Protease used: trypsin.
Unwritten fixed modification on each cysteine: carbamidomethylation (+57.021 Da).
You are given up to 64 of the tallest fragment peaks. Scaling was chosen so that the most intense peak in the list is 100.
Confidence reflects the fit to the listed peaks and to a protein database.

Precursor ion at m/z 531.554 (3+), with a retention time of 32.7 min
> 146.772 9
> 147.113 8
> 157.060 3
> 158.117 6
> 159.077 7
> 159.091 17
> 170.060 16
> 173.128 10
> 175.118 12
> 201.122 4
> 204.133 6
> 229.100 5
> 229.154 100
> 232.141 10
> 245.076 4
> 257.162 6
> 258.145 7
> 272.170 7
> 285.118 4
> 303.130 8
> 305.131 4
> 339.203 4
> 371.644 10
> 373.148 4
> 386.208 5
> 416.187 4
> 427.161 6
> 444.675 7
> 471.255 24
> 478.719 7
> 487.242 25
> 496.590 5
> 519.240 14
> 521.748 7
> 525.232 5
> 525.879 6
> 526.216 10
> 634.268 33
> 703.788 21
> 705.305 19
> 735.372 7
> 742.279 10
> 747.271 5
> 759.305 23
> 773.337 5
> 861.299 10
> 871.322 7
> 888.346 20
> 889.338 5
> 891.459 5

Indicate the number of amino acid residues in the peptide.
Length: 13 residues.

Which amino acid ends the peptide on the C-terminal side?
Lysine, K.

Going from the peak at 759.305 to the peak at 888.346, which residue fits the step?
Measured gap 129.041 versus residue mass 129.043: a match to glutamate (E).

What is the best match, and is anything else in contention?
WARDDDEADDEQK
Certainty: 99%

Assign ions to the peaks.
y1 at 147.113; immonium W at 159.091; y2-H2O at 257.162; y2-NH3 at 258.145; b6-NH3++ at 371.644; y3-H2O at 386.208; b7++ at 444.675; y4 at 519.240; parent-NH3+++ at 525.879; parent-NH3+++ M+1 at 526.216; y5 at 634.268; y12++ at 703.788; y6 at 705.305; b6-NH3 at 742.279; b6 at 759.305; b7-NH3 at 871.322; b7 at 888.346

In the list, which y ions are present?
y1, y4, y5, y6 and y12.

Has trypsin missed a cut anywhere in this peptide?
Yes, 1: after R3.